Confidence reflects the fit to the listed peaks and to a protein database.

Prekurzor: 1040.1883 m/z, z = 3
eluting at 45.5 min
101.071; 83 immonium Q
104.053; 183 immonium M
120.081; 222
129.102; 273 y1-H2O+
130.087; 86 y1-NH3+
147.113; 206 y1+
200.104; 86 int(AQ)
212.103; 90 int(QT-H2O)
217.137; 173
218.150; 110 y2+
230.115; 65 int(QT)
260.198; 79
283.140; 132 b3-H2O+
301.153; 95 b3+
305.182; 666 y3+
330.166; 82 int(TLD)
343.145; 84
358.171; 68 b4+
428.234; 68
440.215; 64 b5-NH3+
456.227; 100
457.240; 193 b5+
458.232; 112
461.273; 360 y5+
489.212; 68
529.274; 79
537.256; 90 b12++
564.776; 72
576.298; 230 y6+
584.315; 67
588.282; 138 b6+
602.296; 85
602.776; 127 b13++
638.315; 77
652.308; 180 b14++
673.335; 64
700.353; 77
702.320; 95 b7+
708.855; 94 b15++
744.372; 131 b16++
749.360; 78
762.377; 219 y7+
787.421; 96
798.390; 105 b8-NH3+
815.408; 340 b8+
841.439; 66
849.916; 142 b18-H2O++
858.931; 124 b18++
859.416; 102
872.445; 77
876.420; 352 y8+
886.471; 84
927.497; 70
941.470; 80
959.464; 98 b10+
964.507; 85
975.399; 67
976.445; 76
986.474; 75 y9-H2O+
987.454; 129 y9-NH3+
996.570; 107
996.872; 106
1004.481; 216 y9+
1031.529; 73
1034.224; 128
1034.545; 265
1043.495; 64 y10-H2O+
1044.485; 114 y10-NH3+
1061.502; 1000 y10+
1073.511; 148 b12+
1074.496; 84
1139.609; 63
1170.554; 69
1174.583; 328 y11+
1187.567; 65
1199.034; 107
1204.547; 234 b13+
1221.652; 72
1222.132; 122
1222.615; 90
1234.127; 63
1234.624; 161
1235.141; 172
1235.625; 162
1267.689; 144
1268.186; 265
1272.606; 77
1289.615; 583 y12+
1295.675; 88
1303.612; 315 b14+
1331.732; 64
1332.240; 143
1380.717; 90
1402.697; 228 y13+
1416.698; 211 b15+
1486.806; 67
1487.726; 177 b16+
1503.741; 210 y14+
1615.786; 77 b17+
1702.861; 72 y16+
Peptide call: DGKGVMNIGSGGMVLAQTLDLGQNWDGVSAK
Conf.: probable
Other possibilities: n/a
Modified residues: none | Chemical formula: C132H216N38O45S2 | Precursor mass error: +6.6 ppm | Matched intensity: 65% | Source protein: Outer membrane autotransporter barrel domain protein (Amuc_1283, B2URM3)

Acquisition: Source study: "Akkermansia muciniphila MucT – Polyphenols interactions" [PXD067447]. Taxon: Akkermansia muciniphila ATCC BAA-835. The digesting enzyme was trypsin. Acquisition: HCD on Orbitrap Exploris 480.